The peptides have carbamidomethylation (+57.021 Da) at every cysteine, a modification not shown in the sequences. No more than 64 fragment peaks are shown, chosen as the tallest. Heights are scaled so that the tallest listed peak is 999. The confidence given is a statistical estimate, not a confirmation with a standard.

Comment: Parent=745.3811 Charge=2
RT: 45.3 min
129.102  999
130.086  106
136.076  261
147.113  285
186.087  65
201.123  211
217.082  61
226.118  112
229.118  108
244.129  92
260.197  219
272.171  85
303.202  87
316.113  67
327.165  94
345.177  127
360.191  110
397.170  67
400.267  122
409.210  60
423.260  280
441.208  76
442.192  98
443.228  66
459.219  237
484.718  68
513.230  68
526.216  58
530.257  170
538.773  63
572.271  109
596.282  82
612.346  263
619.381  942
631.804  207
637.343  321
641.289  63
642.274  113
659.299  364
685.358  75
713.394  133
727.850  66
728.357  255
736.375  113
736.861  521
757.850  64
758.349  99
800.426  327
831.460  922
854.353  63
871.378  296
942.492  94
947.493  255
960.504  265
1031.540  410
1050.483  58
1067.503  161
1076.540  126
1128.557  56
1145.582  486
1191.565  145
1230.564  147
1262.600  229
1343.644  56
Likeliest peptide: TDKNAEPDPVYIK
Confidence in the match: very high, 99%
Mods: none
Chemical formula: C66H104N16O23
Calculated mass: 1488.7460 Da
Error: +1.1 ppm
Matched intensity: 73%
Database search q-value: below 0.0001
Stretches of unproven order: T1-D2, P7-D8
Peak identities:
129.102 → y1-H2O+
130.086 → y1-NH3+
136.076 → Y immonium
147.113 → y1+
186.087 → int(NA)
217.082 → b2+
244.129 → int(DK)
260.197 → y2+
327.165 → b3-H2O+
345.177 → b3+
360.191 → int(PVY)
409.210 → int(PDPV)
423.260 → y3+
441.208 → b4-H2O+
442.192 → b4-NH3+
459.219 → b4+
484.718 → b9++
513.230 → b5-NH3+
530.257 → b5+
572.271 → int(PDPVY)
619.381 → y5+
637.343 → y11++
641.289 → b6-H2O+
642.274 → b6-NH3+
659.299 → b6+
685.358 → int(PDPVYI)
736.375 → precursor-H2O++
736.861 → precursor-NH3++
831.460 → y7+
854.353 → b8-NH3+
871.378 → b8+
942.492 → y8-H2O+
960.504 → y8+
1031.540 → y9+
1050.483 → b10-NH3+
1067.503 → b10+
1128.557 → y10-NH3+
1145.582 → y10+
1230.564 → b11+
1343.644 → b12+

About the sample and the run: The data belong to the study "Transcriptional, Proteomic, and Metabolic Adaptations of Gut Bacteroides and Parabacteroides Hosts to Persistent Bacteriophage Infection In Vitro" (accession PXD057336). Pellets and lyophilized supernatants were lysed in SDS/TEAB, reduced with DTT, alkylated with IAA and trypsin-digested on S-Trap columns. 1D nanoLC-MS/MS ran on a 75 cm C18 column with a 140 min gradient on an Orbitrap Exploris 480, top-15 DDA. Peptides were generated by digestion with trypsin. The fragmentation method was HCD, and the measurements were made on Orbitrap Exploris 480.